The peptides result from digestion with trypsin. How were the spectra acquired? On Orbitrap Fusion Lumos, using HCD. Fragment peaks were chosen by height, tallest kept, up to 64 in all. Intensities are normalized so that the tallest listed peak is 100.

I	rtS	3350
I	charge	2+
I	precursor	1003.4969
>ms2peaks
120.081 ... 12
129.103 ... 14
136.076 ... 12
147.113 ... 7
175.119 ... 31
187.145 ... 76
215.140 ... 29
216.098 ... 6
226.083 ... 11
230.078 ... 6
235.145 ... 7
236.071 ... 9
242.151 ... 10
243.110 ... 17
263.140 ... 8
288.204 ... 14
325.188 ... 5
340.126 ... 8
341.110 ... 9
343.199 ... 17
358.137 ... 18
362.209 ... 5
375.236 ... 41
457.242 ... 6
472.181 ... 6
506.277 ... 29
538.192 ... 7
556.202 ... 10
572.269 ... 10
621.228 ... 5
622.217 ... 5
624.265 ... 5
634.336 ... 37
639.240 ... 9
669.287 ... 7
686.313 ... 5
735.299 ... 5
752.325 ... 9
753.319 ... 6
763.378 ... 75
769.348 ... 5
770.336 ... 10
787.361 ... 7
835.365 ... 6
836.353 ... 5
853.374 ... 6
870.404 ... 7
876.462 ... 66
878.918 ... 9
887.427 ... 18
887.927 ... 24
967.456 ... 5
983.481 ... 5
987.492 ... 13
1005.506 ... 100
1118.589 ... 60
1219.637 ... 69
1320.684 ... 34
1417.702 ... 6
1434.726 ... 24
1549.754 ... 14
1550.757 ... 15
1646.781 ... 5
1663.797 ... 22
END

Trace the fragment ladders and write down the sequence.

The uncharged mass of the precursor at m/z 1003.4969 (2+) is 2004.979 Da.

Beginning at water plus a proton (19.018), read the y ions from the C-terminus:
y1 175.119: +156.101 = R
y2 288.204: +113.085 = L/I
y3 375.236: +87.032 = S
y4 506.277: +131.041 = M
y5 634.336: +128.059 = Q
y6 763.378: +129.042 = E
y7 876.462: +113.084 = L/I
y8 1005.506: +129.044 = E
y9 1118.589: +113.083 = L/I
y10 1219.637: +101.048 = T
y11 1320.684: +101.047 = T
y12 1434.726: +114.042 = N
y13 1549.754: +115.028 = D
y14 1663.797: +114.043 = N
Intact peptide (MH+) less the final y ion: 342.19 = a gap consistent with R + W

In the b series, reading runs from the N-terminus and begins at a proton (1.007):
b2 215.140: +214.133 = a gap consistent with L/I + T
b3 343.199: +128.059 = Q
b4 457.242: +114.043 = N
b5 572.269: +115.027 = D
b6 686.313: +114.044 = N
b7 787.361: +101.048 = T

These singly charged ions give only part of the sequence: [gap 214.133]QNDNTTLELEQMSLR. Leu and Ile weigh the same, so both are written L.

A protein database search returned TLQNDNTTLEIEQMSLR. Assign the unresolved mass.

The gap of 214.133 is TL, calculated 214.132.
Its calculated mass is 2004.979 Da, and the precursor gives 2004.979.

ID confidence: 0.99
Peaks accounted for: y1 = 175.119, y2 = 288.204, y3 = 375.236, y4 = 506.277, y5 = 634.336, y6 = 763.378, y7 = 876.462, y8 = 1005.506, y9 = 1118.589, y10 = 1219.637, y11 = 1320.684, y12 = 1434.726, y13 = 1549.754, y14 = 1663.797, b2 = 215.140, b3 = 343.199, b4 = 457.242, b5 = 572.269, b6 = 686.313, b7 = 787.361, y8-H2O = 987.492, y12-NH3 = 1417.702, y14-NH3 = 1646.781, y15-H2O++ = 887.427, y15-NH3++ = 887.927, b3-H2O = 325.188, b6-NH3 = 669.287, b7-H2O = 769.348, b7-NH3 = 770.336, b8-H2O = 870.404, b9-H2O = 983.481, a2 = 187.145, int(NT) = 216.098, int(ND) = 230.078, int(LQ) = 242.151, int(QN) = 243.110, int(QND) = 358.137, int(QNDN) = 472.181, y13 isotope = 1550.757